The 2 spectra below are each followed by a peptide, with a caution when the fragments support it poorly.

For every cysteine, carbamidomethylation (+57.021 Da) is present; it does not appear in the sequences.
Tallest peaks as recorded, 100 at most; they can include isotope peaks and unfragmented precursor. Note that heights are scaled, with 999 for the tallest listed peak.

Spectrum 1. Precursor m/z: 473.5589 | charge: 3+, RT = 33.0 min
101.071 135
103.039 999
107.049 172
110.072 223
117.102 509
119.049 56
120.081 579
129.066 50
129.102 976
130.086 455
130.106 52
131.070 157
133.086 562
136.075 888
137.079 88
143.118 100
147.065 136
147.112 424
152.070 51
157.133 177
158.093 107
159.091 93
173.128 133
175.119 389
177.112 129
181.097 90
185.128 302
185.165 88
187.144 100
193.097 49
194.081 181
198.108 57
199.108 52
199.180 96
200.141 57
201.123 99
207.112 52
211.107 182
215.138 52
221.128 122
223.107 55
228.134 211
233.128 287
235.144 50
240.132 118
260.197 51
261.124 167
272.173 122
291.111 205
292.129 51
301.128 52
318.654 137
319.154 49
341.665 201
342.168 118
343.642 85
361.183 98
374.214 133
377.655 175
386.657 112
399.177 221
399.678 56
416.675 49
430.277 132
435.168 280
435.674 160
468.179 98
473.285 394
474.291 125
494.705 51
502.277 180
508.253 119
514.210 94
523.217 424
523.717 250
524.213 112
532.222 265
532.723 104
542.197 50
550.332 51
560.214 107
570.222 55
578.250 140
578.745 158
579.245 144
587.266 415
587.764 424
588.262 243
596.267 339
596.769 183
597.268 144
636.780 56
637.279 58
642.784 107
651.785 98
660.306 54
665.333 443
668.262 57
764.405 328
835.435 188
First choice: no reliable match
Observed mass: 1417.655 Da

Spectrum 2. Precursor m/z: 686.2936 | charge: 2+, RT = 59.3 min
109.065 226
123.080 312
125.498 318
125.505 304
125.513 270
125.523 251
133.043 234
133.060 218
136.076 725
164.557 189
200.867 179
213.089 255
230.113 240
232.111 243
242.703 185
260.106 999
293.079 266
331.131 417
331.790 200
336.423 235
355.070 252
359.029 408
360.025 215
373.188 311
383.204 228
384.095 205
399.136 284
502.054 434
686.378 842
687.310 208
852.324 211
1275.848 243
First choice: CVLFPYGGCQGN (prob. 0.60)
Observed mass: 1370.573 Da
Marked peaks: 133.060 -> y1; 852.324 -> y8; 260.106 -> b2; 373.188 -> b3; 133.043 -> a1; 232.111 -> a2; 136.076 -> imm. Y

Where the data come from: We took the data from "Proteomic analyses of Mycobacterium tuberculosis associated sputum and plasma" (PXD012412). Organisms in this study: Mycobacterium tuberculosis and Homo sapiens. Protease used: trypsin. MS/MS on Q Exactive, fragmentation by HCD.